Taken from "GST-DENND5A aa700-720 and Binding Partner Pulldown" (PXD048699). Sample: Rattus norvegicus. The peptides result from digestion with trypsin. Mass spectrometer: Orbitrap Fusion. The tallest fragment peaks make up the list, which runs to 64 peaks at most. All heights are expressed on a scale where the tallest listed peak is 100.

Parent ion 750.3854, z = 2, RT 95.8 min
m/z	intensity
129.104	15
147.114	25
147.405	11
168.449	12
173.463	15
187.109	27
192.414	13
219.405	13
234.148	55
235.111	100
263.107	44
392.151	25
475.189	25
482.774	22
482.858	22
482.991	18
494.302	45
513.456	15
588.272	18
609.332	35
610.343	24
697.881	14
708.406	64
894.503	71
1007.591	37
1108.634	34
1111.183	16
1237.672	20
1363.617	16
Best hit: DFETLK[+58.0055]VDFLSK
Confidence: 75%
Alternatives: another sequence or form, probability 25%
Precursor neutral mass: 1498.756 Da
Annotated peaks: 129.104 is y1-18 | 147.114 is y1 | 234.148 is y2 | 235.111 is a2 | 263.107 is b2 | 392.151 is b3 | 475.189 is b4-18 | 494.302 is y4 | 588.272 is b5-18 | 609.332 is y5 | 610.343 is y10-18(2+) | 708.406 is y6 | 894.503 is y7 | 1007.591 is y8 | 1108.634 is y9 | 1237.672 is y10